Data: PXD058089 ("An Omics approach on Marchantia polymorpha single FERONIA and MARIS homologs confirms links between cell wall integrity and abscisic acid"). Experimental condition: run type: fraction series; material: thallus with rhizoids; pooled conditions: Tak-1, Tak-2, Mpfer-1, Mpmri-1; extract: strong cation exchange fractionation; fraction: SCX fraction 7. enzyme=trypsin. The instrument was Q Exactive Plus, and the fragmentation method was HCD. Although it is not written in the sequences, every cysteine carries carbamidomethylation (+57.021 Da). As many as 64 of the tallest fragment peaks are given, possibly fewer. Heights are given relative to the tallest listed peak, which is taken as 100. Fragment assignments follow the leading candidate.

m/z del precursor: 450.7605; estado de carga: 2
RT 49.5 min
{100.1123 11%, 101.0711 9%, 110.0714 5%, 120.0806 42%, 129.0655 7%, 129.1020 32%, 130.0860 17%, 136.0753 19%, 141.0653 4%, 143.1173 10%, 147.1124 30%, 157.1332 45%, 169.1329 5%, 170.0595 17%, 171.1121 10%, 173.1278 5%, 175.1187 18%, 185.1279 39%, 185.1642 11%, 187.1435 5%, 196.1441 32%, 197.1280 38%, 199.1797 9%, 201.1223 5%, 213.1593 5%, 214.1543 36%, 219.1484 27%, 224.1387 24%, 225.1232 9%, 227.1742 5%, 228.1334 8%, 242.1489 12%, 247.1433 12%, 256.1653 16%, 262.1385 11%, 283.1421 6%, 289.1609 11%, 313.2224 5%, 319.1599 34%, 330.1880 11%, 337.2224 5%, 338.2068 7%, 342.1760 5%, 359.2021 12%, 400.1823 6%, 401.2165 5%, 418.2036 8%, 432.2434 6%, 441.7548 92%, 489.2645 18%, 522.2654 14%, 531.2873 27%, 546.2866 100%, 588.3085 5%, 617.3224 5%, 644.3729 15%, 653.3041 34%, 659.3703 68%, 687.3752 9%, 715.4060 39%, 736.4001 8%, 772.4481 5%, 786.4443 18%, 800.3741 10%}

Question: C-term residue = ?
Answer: K (lysine).

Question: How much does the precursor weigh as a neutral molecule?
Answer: (m/z − 1.00728) × 2 = 899.506 Da.

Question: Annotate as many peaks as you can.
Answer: a_1 101.0711; y_1-H2O 129.1020; y_1-NH3 130.0860; int LG-CO 143.1173; y_1 147.1124; int LG 171.1121; int LL-CO 199.1797; a_2 214.1543; b_2-H2O 224.1387; b_2-NH3 225.1232; int LL 227.1742; int LGG 228.1334; b_2 242.1489; y_2 262.1385; y_3 319.1599; y_7++ 330.1880; b_3-H2O 337.2224; b_3-NH3 338.2068; y_4 432.2434; p-H2O++ 441.7548; y_5 489.2645; y_6 546.2866; y_7 659.3703; b_8-H2O 736.4001; y_8 772.4481

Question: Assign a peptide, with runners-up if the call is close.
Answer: QLLGGIGDK
ID confidence: 0.99
Not ruled out: none in contention

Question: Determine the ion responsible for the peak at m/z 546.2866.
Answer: m/z 546.2866 is y_6: the last 6 residues (GGIGDK), charge 1+.